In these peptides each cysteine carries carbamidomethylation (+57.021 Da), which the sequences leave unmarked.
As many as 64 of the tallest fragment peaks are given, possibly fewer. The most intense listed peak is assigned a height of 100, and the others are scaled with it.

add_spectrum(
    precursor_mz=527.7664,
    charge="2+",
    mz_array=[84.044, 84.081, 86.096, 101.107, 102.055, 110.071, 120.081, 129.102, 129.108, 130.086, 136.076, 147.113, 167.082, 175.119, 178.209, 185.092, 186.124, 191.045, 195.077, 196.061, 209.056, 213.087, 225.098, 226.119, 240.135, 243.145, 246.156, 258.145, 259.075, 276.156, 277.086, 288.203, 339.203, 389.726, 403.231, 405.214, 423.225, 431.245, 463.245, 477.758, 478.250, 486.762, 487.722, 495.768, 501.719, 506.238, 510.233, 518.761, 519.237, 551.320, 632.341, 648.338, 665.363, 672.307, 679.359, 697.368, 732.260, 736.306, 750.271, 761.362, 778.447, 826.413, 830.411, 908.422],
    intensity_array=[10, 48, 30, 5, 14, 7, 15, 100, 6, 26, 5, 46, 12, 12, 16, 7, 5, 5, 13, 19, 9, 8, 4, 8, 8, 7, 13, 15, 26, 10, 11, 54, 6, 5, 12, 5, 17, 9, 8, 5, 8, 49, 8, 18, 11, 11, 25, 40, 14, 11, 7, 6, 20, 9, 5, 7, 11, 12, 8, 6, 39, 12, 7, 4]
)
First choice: EM[Oxidation]LNKFEK [99%]
Modifications: oxidation on M2 | Monoisotopic mass: 1053.5165 Da | Mass error: +1.7 ppm | Matched intensity: 56% | Cleavages seen: 7 of 7 | Measured neutral mass: 1053.518 Da
Fragment ions: 84.044 imm. E-H2O, 84.081 imm. K-NH3, 86.096 imm. L/I, 101.107 imm. K, 102.055 a(1), 120.081 imm. F, 129.102 y(1)-H2O, 130.086 y(1)-NH3, 147.113 y(1), 213.087 b(2)-CH4SO, 258.145 y(2)-H2O, 259.075 b(2)-H2O, 276.156 y(2), 277.086 b(2), 389.726 y(6)(2+), 405.214 y(3)-H2O, 423.225 y(3), 431.245 y(7)-CH4SO(2+), 463.245 y(7)(2+), 495.768 precursor-CH4SO(2+), 518.761 precursor-H2O(2+), 551.320 y(4), 648.338 y(5)-NH3, 665.363 y(5), 761.362 b(6)-H2O, 778.447 y(6), 908.422 b(7)

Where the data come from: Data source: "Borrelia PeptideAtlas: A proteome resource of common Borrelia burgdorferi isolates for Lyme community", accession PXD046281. The sample derives from Borreliella burgdorferi. Sample details: run type: fraction series; strain: B31-5A4; extract: total proteome, high pH reversed-phase fractionation; fraction: fraction 10.